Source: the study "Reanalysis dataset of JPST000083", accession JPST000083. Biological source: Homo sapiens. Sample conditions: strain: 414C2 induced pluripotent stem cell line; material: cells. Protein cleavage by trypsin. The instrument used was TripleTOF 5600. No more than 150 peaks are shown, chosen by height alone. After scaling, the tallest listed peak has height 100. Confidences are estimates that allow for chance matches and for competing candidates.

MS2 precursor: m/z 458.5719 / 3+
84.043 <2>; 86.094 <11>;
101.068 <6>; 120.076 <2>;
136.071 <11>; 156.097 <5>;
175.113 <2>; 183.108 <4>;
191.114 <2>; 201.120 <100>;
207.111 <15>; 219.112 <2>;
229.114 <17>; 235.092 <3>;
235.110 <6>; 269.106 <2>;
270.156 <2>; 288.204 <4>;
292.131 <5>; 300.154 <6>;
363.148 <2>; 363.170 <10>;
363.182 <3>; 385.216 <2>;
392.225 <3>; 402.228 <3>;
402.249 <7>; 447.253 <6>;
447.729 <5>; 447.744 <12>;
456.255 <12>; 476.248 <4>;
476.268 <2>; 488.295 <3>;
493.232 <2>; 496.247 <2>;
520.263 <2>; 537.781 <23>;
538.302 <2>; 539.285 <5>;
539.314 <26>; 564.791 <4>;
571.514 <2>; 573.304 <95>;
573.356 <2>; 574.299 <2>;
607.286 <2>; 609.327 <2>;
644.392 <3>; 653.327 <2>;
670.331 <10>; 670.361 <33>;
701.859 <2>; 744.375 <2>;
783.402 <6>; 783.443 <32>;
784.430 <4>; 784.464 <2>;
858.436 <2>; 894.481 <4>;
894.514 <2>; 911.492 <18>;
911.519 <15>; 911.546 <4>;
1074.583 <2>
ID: DIAYQLMHNIR [firm]
PTMs: none
Molecular formula: C60H96N18O17S
Mass error: +1.2 ppm
Share of listed intensity explained: 71%
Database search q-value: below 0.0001
Organism: Homo sapiens
Neutral mass: 1372.694 Da
Residues whose order the peaks leave open: D1-I2, I10-R11
Peak annotations:
288.204  y(2)
402.249  y(3)
539.314  y(4)
270.156  y(4)++
670.361  y(5)
783.443  y(6)
392.225  y(6)++
911.492  y(7)
456.255  y(7)++
537.781  y(8)++
573.304  y(9)++
229.114  b(2)
300.154  b(3)
385.216  y(3)-NH3
653.327  y(5)-NH3
894.481  y(7)-NH3
447.729  y(7)-NH3++
564.791  y(9)-NH3++
201.120  a(2)
235.110  internal AY
269.106  internal MH
292.131  internal YQ
363.170  internal AYQ
86.094  immonium L/I